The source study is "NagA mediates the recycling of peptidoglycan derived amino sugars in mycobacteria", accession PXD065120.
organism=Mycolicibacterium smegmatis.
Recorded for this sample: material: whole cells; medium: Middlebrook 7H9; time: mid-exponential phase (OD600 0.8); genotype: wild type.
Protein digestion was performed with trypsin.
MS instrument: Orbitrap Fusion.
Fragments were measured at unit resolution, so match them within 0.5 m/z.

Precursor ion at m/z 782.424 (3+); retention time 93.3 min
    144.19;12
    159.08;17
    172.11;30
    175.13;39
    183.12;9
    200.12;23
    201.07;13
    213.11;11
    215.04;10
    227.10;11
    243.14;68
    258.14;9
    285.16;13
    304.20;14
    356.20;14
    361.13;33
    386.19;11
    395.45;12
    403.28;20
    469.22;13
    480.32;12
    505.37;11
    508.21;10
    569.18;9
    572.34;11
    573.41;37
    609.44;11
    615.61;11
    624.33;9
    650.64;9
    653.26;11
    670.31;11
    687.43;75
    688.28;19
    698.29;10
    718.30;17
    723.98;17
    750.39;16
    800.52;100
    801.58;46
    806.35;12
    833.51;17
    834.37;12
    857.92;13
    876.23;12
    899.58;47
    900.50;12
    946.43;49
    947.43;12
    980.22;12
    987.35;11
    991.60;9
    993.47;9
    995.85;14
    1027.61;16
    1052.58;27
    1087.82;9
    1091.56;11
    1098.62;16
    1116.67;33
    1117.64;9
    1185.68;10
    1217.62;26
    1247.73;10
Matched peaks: 175.13 (y(1)), 304.20 (y(2)), 403.28 (y(3)), 573.41 (y(5)), 687.43 (y(6)), 800.52 (y(7)), 899.58 (y(8)), 1027.61 (y(9)), 1098.62 (y(10)), 1185.68 (y(11)), 995.85 (y(19)++), 1052.58 (y(20)++), 1087.82 (y(21)++), 172.11 (b(2)), 243.14 (b(3)), 356.20 (b(4)), 750.39 (b(8)), 1247.73 (b(13)), 624.33 (b(13)++), 723.98 (b(15)++), 386.19 (y(3)-NH3), 144.19 (a(2)), 688.28 (y(6) M+1), 801.58 (y(7) M+1)
Putative IDs:
  NGALSGIHPAELSAQVLNGLVER (0.99)
Modifications: none
Matched intensity: 54%
Bond coverage: 14 of 22
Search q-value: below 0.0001
Protein match: Acyl-CoA dehydrogenase (MSMEG_5199, A0R2Q7)
Neutral mass: 2344.250 Da
Stretches of unproven order: N1-G2, S5-H8, P9-L12, G19-L20